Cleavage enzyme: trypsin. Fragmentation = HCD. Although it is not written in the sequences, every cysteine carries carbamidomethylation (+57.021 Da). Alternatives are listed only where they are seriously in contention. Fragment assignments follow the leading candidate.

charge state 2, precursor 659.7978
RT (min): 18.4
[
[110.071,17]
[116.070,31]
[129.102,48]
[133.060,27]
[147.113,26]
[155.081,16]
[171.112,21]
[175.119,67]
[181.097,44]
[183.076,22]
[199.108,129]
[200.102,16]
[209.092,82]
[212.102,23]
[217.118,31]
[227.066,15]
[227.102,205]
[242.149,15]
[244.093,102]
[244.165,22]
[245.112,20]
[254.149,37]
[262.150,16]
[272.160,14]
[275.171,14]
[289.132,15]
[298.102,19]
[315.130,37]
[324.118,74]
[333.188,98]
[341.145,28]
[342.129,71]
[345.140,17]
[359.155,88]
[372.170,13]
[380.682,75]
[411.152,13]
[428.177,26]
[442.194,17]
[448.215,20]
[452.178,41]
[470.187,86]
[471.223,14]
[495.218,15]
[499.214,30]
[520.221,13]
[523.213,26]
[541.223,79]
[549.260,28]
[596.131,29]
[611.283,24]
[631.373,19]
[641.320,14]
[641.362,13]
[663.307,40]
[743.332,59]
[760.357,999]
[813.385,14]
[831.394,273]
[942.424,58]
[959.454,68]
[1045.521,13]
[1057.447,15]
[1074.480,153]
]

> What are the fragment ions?
y1 +R = 175.119; y2 +S = 262.150; y3 +A = 333.188; y4 +D = 448.215; y5 +T = 549.260; y6 +N = 663.307; y7 +P = 760.357; y7++ = 380.682; y8 +A = 831.394; y9 +Q = 959.454; y10 +D = 1074.480; b2 +[+42.0106]-TT = 245.112; b10 = 1057.447; y7-NH3 = 743.332; y7-NH3++ = 372.170; y8-H2O = 813.385; y9-NH3 = 942.424; y9-H2O++ = 471.223; b2-H2O = 227.102; b3-H2O = 342.129; b4-H2O = 470.187; b5-H2O = 541.223; a1 = 116.070; a2 = 217.118; int. QA = 200.102; int. PN = 212.102; int. DQ = 244.093; int. DQA = 315.130; int. TDQ = 345.140; int. PNTD = 428.177; int. PNTDA = 499.214

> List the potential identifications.
[+42.0106]-TTDQAPNTDASR (99%)

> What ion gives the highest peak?
The peak at m/z 760.357 is assigned to y7, which represents the last 7 residues (PNTDASR), charge 1+.